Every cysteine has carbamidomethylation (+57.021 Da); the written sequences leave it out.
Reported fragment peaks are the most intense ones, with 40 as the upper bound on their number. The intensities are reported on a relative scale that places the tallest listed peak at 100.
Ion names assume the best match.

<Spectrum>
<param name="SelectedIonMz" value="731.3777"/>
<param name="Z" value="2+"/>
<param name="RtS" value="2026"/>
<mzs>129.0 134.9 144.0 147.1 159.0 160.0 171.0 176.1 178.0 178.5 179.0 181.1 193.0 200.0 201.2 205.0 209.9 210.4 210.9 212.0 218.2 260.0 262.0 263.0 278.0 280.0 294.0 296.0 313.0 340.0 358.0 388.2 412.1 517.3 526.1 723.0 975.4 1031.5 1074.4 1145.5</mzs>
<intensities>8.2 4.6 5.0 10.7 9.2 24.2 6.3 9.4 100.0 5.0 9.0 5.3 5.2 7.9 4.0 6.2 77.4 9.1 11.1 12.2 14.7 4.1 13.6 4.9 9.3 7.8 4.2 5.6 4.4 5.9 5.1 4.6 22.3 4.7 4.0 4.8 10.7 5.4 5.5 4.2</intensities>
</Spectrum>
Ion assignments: y1-H2O+ (129.0); y1+ (147.1); b2+ (212.0); y2+ (218.2); b3+ (340.0); y4+ (388.2); b8+ (975.4); b9+ (1074.4); b10+ (1145.5)
Sequence: NPQTHYYAVAVAK [fairly high]
Modifications: none
Calculated mass: 1460.7412 Da
Precursor error: -0.3 ppm
Explained intensity: 16%
Order not fixed by the main ion series: N1-P2, T4-A8

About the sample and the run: Enzymatic digestion was performed using trypsin. The experiment used HCD for fragmentation. Fragments were measured at unit resolution, so match them within 0.5 m/z.